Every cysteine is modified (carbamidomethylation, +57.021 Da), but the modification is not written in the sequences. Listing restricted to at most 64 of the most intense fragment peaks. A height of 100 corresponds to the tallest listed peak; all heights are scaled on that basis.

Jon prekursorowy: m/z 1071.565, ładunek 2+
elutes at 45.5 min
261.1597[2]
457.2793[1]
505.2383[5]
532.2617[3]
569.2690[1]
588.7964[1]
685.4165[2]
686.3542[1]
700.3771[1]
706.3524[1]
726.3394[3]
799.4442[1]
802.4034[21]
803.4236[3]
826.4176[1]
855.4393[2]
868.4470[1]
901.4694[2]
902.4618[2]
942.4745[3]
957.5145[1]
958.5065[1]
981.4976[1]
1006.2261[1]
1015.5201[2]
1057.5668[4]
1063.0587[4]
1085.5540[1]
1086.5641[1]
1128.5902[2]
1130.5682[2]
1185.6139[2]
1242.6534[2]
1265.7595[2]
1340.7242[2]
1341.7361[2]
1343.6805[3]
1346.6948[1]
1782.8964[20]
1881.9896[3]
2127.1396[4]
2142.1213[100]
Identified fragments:
* 505.2383 = y4
* 802.4034 = y7 +PTV
* 901.4694 = y8 +V
* 1057.5668 = y10 +GV
* 1128.5902 = y11 +A
* 1185.6139 = y12 +G
* 1343.6805 = y14 +SA
* 1782.8964 = y18
* 1881.9896 = y19 +V
* 261.1597 = b2 +LF
* 457.2793 = b4 +VP
* 686.3542 = b6 +ND
* 799.4442 = b7 +L
* 957.5145 = b9 +SA
* 1085.5540 = b11 +GA
* 1340.7242 = b14 +GVV
* 868.4470 = b8-H2O
* 1063.0587 = precursor-NH3++
* 2142.1213 = precursor
* 1086.5641 = b11 13C
* 1341.7361 = b14 13C
Rank 1: LFVPNDLSAGAGVVPTVDQSR [99%]
PTMs: none
Theoretical neutral mass: 2141.1117 Da
Explained intensity: 82%
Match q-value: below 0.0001
Source protein: Ribosomal RNA small subunit methyltransferase E (CCNA_03528, A0A0H3CF65)
Organism: Caulobacter vibrioides
Order not fixed by the main ion series: L1-F2, N5-D6, S8-A9, G12-V13, P15-V17, D18-R21

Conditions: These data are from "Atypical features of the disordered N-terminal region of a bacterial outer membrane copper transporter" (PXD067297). The analysed material came from Caulobacter vibrioides NA1000. Conditions of this sample: strain: NA1000; medium: PYE. The digesting enzyme was trypsin. Which instrument? timsTOF Pro.